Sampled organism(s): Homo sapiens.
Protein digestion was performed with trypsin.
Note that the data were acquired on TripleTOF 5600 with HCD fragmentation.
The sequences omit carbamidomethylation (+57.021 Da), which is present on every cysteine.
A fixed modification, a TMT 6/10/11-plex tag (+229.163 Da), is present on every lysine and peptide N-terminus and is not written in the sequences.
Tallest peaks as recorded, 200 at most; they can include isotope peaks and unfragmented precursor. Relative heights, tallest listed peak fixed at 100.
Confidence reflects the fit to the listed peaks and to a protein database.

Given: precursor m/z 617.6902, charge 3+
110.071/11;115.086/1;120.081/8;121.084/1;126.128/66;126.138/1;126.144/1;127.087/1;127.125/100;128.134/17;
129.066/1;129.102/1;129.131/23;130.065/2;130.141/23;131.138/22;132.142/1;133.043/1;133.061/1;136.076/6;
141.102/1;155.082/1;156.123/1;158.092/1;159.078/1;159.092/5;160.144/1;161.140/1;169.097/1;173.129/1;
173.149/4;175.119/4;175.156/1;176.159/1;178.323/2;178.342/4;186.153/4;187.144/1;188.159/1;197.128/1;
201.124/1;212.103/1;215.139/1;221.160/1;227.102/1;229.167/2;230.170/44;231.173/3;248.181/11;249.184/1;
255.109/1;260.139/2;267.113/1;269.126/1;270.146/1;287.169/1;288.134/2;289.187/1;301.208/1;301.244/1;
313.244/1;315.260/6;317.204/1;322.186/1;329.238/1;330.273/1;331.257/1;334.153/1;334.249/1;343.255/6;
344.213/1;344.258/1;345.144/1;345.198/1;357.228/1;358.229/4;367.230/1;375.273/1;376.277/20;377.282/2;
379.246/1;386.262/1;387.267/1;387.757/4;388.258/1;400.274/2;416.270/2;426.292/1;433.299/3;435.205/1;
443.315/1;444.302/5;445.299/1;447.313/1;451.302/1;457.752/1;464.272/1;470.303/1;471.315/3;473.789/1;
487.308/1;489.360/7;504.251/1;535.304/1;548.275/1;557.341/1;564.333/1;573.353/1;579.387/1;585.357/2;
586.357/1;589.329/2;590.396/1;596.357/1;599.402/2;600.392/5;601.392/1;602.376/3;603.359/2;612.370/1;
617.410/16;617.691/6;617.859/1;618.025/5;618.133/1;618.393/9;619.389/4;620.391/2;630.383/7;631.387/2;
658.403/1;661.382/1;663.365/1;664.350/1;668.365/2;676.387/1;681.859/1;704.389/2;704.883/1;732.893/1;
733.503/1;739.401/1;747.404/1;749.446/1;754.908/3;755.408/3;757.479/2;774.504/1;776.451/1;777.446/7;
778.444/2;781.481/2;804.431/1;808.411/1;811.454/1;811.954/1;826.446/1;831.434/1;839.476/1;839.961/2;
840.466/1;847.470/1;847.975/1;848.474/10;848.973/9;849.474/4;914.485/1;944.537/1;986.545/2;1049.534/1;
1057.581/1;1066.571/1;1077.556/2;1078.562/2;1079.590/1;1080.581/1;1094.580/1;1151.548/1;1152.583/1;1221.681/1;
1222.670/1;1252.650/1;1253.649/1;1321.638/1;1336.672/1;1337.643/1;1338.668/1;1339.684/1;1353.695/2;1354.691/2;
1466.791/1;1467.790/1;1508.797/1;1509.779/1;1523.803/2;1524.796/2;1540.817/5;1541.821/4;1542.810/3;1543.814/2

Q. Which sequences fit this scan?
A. ITWFANDREIK [confident, 99%]

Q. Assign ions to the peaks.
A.
120.081: immonium F
121.084: immonium F iso1
126.128: tag reporter
127.125: tag reporter
128.134: tag reporter
129.131: tag reporter
130.141: tag reporter
131.138: tag reporter
132.142: tag reporter iso1
159.092: immonium W
230.170: intact tag
231.173: intact tag iso1
315.260: a1
343.255: b1
344.258: b1 iso1
376.277: y1
377.282: y1 iso1
379.246: y4-NH3^2
387.757: y4^2
388.258: y4^2 iso1
426.292: b2-H2O
435.205: internal-TWF
444.302: b2
489.360: y2
600.392: y3-H2O
601.392: y3-H2O iso1
612.370: b3-H2O
617.691: parent^3
618.025: parent^3 iso1
630.383: b3
631.387: b3 iso1
681.859: b9^2
704.389: y9^2
754.908: y10^2
755.408: y10^2 iso1
757.479: y4-NH3
774.504: y4
777.446: b4
778.444: b4 iso1
986.545: y6-NH3
1057.581: y7-NH3
1077.556: b7
1078.562: b7 iso1
1221.681: y8
1508.797: y10

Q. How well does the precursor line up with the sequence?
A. Theoretical m/z = 617.6891, thus error = +1.7 ppm.